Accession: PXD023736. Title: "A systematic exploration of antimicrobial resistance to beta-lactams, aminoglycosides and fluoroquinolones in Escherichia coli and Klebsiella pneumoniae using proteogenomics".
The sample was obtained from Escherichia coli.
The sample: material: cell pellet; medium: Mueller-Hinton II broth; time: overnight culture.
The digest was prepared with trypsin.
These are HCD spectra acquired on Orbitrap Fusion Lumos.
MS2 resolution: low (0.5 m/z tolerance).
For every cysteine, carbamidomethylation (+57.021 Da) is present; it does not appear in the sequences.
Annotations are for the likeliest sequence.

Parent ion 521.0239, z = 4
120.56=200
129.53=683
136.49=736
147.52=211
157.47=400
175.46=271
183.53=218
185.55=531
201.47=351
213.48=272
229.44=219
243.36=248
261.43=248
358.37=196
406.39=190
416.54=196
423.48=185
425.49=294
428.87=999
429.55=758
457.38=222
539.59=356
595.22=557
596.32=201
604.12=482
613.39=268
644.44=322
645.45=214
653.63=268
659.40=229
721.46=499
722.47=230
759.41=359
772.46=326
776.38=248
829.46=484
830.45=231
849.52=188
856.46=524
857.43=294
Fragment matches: 423.48 y3 | 721.46 y6 | 849.52 y7 | 425.49 y7²⁺ | 539.59 y9²⁺ | 604.12 y10²⁺ | 653.63 y11²⁺ | 243.36 b2 | 358.37 b3 | 613.39 b6 | 776.38 b7 | 722.47 y6 iso1
Likeliest peptide: KNDPASYVEVEKGQLTFR 0.99
Monoisotopic mass: 2080.0589 Da | Intensity explained: 25% | Cleavages seen: 9 of 17 | Protein match: 2',3'-cyclic-nucleotide 2'-phosphodiesterase/3'-nucleotidase (cpdB, P08331) | Protein positions: 415-432 | Order not shown by the fragments: K1-N2, P4-S6, V10-E11, G13-L15, T16-R18